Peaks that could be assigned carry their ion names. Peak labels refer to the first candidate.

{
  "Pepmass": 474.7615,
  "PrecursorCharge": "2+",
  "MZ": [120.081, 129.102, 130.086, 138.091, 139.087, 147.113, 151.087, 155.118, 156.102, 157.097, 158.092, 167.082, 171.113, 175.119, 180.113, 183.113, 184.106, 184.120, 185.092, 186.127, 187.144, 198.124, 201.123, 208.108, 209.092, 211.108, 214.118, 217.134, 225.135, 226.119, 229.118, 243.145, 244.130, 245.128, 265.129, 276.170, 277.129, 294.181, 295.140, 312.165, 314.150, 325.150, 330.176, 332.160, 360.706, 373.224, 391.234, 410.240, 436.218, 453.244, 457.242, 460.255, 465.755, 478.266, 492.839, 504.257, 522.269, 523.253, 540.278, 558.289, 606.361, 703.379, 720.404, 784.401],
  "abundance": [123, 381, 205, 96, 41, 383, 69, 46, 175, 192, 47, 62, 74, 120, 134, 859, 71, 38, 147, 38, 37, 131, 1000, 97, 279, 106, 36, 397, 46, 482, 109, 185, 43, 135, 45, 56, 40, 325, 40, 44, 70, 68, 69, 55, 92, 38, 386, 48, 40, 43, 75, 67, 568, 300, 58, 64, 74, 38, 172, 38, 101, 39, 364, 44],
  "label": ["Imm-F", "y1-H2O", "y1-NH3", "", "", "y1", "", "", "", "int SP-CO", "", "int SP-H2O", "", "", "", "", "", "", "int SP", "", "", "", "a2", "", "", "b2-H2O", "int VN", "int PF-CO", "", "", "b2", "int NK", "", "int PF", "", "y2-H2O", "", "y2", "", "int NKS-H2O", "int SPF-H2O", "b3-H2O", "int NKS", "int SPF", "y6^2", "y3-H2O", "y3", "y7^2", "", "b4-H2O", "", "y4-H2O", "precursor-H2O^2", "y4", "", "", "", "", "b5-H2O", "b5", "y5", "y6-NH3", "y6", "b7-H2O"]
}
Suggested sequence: EVNKSPFK (near certain, 99%)
Chemical formula: C43H69N11O13
Bond coverage: 7 of 7
Observed mass: 947.508 Da

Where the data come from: Biological source: Mytilus galloprovincialis. Experimental condition: material: digestive gland. The protein sample was treated with trypsin for digestion. Acquisition was done on LTQ Orbitrap Velos.